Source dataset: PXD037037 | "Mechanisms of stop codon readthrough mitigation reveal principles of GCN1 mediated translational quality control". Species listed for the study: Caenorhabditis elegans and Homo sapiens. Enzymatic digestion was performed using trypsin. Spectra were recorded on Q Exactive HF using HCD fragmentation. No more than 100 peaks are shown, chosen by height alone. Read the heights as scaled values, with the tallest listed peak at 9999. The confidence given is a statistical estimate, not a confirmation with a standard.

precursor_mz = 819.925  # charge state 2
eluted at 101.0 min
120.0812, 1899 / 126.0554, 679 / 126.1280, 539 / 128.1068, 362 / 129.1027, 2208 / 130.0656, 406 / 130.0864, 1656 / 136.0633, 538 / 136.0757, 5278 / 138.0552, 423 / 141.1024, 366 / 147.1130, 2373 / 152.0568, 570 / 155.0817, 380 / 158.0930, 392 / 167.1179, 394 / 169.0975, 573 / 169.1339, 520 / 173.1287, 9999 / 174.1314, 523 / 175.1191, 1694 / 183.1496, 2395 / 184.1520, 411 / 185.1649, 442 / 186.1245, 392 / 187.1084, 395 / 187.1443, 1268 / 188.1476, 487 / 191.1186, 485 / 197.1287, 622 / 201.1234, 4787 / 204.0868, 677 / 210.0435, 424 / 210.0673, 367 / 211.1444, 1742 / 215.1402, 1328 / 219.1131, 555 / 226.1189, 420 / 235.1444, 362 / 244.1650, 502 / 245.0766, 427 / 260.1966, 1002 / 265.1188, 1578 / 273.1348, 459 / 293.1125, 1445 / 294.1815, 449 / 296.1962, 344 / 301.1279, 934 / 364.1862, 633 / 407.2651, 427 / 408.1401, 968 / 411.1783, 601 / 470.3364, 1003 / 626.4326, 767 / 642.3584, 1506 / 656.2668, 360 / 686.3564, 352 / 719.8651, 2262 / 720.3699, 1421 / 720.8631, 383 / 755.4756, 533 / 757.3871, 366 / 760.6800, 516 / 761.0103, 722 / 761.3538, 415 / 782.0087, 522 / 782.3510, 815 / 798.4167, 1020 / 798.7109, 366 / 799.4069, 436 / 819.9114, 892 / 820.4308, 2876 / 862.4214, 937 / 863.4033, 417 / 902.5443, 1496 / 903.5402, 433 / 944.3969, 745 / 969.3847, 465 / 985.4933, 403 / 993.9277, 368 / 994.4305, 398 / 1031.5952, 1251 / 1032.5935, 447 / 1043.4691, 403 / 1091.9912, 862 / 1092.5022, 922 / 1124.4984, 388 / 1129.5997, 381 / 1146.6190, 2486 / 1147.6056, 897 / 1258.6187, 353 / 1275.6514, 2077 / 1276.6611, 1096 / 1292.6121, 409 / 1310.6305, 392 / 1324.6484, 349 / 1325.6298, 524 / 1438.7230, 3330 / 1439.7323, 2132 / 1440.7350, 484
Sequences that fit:
- TVYEDEFERPLLK: 0.99
Modifications: none; Elemental formula: C75H115N17O24; Calculated mass: 1637.8301 Da; Share of listed intensity explained: 60%; Bonds covered: 10 of 12; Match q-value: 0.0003; Neutral mass: 1637.835 Da
Peak assignments: F immonium 120.0812; y1-H2O 129.1027; y1-NH3 130.0864; Y immonium 136.0757; y1 147.1130; a2 173.1287; a2 isotope 174.1314; int(PL-CO) 183.1496; int(PL-CO) isotope 184.1520; b2 201.1234; int(PL) 211.1444; int(ED) 245.0766; y2 260.1966; int(YE-CO) 265.1188; int(YE) 293.1125; b3 364.1862; int(YED) 408.1401; y4 470.3364; y5 626.4326; y11^2 719.8651; y11^2 isotope 720.3699; y6 755.4756; y7 902.5443; y7 isotope 903.5402; y8 1031.5952; y8 isotope 1032.5935; y9-NH3 1129.5997; y9 1146.6190; y10-NH3 1258.6187; y10 1275.6514; y10 isotope 1276.6611; y11 1438.7230; y11 isotope 1439.7323; y11 2nd isotope 1440.7350